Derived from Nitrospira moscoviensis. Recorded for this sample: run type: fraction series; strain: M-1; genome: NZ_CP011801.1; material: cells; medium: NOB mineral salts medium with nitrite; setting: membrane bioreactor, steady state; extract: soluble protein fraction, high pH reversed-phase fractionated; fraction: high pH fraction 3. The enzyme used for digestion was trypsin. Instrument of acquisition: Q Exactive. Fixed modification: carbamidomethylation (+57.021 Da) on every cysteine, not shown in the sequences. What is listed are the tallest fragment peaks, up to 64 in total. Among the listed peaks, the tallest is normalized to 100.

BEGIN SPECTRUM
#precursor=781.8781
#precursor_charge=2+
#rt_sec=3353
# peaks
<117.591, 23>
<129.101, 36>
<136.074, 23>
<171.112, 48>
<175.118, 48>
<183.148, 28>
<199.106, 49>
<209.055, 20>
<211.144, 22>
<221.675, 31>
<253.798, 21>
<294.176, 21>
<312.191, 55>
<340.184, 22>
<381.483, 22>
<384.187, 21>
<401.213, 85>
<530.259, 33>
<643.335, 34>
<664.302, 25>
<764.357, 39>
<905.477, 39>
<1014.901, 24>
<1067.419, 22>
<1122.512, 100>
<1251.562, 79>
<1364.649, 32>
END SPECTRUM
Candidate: TPLEGCYVIEPER
ID confidence: 0.99
Close rivals: none in contention
Modified residues: only the fixed ones
Share of listed intensity explained: 74%
Bonds covered: 8 of 12
Protein: dTDP-4-dehydrorhamnose 3,5-epimerase (rmlC, A0A0K2GFQ8)
Protein's organism: Nitrospira moscoviensis
Precursor neutral mass: 1561.742 Da
Residues whose order the peaks leave open: T1-P2, G5-C6, Y7-V8, P11-E12
Assigned peaks: 175.118: y1 | 401.213: y3 | 530.259: y4 | 643.335: y5 | 905.477: y7 | 1122.512: y9 | 1251.562: y10 | 1364.649: y11 | 199.106: b2 | 312.191: b3 | 384.187: y3-NH3 | 294.176: b3-H2O | 171.112: a2 | 183.148: PL-CO internal | 211.144: PL internal | 340.184: PLE internal | 136.074: Imm-Y